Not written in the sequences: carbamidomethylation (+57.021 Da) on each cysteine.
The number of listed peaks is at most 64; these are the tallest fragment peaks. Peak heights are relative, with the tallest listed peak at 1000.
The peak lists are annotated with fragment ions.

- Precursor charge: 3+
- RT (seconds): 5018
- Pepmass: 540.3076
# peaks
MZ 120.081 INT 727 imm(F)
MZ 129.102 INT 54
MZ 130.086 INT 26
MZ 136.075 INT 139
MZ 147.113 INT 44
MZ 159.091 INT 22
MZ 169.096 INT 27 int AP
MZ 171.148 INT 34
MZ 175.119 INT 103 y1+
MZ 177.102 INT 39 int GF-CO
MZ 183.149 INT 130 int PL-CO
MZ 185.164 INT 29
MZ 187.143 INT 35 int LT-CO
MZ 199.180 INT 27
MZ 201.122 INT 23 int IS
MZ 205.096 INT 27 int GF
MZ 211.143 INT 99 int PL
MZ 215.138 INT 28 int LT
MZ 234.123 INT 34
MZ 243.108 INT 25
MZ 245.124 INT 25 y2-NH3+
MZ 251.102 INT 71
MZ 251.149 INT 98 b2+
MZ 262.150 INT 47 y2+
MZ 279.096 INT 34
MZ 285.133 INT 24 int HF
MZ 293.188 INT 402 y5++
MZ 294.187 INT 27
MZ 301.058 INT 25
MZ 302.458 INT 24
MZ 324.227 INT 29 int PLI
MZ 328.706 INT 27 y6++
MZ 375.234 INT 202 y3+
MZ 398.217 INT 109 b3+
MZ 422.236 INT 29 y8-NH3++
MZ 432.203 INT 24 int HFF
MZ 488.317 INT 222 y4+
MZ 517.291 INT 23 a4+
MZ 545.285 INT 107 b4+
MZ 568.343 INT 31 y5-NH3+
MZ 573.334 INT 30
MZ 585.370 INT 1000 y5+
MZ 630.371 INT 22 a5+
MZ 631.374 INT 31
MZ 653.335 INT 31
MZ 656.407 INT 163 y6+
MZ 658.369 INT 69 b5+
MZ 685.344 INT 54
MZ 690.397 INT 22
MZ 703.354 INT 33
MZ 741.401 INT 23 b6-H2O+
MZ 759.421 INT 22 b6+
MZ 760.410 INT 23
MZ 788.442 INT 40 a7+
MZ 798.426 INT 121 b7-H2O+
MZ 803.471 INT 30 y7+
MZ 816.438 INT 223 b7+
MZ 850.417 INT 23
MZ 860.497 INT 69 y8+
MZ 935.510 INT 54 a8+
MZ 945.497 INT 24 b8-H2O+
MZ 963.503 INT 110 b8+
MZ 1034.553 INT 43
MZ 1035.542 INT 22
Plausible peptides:
1. LHFFLTGFAPLISR - 0.99
Mods: none; Chemical formula: C80H119N19O17; Calculated monoisotopic mass: 1617.9031 Da; Intensity explained: 83%; Cleavages seen: 12 of 13; Protein match: Tubulin beta chain (100113958, A0A7M7LMH5); Residues: 263-276; Species: Nasonia vitripennis; Precursor neutral mass: 1617.901 Da; Stretches of unproven order: L1-H2

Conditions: Species of origin: Nasonia vitripennis. Digest: trypsin. For these measurements the instrument was Q Exactive HF.